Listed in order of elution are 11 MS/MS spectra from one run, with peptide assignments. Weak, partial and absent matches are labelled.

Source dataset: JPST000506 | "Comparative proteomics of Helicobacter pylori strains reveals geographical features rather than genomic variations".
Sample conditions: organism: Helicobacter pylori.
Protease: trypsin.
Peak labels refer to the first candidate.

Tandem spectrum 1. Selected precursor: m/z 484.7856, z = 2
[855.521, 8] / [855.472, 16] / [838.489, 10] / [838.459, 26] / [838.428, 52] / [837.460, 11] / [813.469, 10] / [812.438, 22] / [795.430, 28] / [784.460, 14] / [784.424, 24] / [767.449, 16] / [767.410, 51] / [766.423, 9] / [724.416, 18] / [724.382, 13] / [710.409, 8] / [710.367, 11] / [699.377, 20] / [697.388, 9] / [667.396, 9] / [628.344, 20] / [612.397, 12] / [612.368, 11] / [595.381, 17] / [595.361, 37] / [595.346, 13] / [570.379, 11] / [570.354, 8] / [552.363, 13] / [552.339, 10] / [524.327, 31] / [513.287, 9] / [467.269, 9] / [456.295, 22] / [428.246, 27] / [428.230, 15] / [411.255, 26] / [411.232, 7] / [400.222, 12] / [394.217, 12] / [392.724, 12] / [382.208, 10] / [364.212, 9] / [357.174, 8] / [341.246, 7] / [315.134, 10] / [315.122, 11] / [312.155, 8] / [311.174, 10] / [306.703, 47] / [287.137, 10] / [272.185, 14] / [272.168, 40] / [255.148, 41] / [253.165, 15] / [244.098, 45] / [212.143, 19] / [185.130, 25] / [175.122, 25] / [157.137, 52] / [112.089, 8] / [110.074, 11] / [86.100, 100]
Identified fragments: none
Sequences that fit: unknown

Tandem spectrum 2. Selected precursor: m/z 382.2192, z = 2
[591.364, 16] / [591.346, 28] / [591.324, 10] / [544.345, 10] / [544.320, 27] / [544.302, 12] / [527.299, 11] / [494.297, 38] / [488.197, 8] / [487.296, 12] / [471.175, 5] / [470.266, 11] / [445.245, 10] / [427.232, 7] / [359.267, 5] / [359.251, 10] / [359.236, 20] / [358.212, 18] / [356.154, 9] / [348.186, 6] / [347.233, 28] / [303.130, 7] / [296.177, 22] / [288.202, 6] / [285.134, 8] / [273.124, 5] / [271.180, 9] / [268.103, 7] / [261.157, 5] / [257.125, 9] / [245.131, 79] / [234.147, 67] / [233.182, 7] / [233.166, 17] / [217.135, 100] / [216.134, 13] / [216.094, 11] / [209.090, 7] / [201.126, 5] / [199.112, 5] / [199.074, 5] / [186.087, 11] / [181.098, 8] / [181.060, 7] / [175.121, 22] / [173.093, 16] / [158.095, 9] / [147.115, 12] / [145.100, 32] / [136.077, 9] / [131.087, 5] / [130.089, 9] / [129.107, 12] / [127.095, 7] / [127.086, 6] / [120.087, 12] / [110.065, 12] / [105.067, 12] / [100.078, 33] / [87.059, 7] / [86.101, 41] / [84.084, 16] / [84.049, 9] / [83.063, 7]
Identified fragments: 147.115 y1 +K | 234.147 y2 +S | 347.233 y3 +I | 494.297 y4 +F | 591.346 y5 +P | 296.177 y5^2 | 173.093 b2 +AT | 216.134 y2-H2O | 358.212 int(PFI) | 445.245 int(PFIS)
Sequences that fit:
- ATPFISK	medium

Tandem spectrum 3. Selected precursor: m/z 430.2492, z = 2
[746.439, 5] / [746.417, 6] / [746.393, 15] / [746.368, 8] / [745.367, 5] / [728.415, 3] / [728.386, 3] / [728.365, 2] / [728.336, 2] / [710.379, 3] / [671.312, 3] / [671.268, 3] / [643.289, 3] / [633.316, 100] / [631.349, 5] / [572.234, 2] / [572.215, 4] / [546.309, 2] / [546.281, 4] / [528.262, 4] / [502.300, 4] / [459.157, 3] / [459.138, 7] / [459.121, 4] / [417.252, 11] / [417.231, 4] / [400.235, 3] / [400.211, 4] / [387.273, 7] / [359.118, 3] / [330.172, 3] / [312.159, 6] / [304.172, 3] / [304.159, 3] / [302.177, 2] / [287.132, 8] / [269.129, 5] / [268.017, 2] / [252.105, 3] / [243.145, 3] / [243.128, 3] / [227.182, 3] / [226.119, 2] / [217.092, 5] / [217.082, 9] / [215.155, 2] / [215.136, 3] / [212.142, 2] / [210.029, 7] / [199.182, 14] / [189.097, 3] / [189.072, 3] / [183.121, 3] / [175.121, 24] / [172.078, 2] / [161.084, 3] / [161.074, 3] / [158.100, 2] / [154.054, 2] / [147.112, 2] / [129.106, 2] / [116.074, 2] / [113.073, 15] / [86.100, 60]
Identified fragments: 175.121 y1 +R | 304.159 y2 +E | 417.252 y3 +I | 546.281 y4 +E | 633.316 y5 +S | 746.393 y6 +L | 287.132 y2-NH3 | 400.211 y3-NH3 | 728.386 y6-H2O | 199.182 a2 | 217.082 int(SE)
Sequences that fit:
- ILSEIER	fairly high
Formula: C37H66N10O13
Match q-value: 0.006

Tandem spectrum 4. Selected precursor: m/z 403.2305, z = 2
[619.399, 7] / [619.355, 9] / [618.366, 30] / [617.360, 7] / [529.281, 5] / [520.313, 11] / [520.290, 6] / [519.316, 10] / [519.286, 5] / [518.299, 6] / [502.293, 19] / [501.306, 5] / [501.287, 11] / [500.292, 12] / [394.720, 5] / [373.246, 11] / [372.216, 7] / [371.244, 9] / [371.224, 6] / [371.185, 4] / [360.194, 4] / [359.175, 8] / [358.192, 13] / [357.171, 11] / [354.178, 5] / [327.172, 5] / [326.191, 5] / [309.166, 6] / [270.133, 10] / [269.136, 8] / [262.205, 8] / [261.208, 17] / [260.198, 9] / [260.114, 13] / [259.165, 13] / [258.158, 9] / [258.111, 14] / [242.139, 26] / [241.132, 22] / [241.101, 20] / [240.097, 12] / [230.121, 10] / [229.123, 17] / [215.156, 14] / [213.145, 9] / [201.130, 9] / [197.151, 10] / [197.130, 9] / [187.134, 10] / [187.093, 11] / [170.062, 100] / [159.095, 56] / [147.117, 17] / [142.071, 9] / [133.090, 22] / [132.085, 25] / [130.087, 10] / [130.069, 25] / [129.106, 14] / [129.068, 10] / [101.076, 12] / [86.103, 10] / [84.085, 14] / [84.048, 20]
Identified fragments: none
Sequences that fit: no confident match

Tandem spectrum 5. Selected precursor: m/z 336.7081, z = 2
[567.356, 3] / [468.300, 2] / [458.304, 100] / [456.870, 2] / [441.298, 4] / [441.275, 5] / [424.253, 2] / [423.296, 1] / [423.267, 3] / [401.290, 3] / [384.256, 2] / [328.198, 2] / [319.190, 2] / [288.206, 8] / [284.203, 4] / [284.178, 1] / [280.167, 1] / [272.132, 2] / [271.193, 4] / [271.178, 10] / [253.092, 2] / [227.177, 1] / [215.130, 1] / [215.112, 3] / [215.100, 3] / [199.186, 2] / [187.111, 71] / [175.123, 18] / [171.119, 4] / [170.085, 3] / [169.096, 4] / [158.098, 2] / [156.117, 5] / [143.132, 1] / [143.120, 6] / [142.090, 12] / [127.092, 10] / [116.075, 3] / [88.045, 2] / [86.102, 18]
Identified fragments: none
Sequences that fit: no reliable match

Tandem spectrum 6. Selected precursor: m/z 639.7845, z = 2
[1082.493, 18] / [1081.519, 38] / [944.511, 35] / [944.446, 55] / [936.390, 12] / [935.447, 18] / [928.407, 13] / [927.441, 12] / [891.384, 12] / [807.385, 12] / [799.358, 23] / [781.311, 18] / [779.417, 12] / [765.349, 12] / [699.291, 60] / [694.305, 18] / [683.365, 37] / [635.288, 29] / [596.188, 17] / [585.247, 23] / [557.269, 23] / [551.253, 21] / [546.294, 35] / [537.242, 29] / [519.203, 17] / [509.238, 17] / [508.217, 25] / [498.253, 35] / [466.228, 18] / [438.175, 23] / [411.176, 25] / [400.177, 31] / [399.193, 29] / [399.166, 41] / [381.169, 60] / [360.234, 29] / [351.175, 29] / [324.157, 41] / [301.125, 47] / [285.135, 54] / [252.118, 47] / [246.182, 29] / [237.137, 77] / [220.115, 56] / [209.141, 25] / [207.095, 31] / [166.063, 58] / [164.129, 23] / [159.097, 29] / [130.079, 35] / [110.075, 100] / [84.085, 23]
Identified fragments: none
Sequences that fit: none found

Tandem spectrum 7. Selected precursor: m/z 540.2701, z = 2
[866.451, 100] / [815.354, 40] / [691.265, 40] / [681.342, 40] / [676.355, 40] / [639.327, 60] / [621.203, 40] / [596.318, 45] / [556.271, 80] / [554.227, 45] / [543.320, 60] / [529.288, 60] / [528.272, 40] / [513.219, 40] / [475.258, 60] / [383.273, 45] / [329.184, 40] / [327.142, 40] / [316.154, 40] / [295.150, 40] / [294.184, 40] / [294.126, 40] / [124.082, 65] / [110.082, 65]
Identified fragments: none
Sequences that fit: unknown

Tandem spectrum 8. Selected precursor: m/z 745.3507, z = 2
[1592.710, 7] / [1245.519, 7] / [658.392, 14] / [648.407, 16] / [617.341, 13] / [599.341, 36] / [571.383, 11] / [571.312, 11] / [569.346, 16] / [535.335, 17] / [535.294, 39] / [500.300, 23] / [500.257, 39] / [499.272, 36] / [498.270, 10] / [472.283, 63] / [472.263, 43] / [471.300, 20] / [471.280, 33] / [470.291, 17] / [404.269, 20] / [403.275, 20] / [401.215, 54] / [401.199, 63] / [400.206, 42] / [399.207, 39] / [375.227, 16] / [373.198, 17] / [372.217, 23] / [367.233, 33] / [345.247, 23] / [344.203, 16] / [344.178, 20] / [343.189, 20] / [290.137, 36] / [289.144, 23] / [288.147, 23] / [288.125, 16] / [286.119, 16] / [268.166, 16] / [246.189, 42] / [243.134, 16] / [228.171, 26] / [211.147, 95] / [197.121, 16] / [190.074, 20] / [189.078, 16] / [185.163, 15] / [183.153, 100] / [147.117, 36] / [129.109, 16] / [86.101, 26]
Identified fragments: none
Sequences that fit: none found

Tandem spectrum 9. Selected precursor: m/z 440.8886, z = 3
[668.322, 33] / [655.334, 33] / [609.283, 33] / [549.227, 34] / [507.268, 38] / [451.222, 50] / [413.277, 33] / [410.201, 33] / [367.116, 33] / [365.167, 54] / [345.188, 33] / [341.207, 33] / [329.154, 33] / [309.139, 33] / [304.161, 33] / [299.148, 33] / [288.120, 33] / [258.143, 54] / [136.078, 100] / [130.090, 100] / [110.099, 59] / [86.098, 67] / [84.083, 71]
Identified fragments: none
Sequences that fit: none found

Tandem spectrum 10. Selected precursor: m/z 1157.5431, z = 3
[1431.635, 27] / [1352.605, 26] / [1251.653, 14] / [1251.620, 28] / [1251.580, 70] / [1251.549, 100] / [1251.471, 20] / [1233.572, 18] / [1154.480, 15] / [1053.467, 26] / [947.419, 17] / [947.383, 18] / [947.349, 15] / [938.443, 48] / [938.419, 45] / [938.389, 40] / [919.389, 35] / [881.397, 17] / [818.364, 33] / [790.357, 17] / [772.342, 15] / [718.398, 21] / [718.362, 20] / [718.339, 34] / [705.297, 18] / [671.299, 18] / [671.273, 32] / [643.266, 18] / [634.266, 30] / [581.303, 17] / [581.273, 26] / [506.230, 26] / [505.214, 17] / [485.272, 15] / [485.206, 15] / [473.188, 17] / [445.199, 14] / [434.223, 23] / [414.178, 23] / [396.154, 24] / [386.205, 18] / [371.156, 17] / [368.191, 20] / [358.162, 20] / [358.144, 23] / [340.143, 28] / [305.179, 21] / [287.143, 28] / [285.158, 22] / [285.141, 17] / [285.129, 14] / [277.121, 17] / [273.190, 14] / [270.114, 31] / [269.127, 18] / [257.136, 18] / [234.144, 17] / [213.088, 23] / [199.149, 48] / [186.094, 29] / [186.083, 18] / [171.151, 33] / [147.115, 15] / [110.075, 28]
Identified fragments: none
Sequences that fit: no peptide assigned

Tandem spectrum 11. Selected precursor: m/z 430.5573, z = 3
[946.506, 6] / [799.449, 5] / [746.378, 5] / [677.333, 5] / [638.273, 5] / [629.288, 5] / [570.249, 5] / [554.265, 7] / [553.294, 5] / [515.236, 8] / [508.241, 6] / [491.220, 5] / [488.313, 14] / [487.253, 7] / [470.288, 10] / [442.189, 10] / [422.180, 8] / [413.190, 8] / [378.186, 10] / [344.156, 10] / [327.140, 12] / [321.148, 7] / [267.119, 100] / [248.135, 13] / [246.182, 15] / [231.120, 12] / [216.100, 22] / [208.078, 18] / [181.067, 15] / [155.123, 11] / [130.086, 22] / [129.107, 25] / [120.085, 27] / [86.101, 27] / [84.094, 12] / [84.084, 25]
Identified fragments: none
Sequences that fit: not identified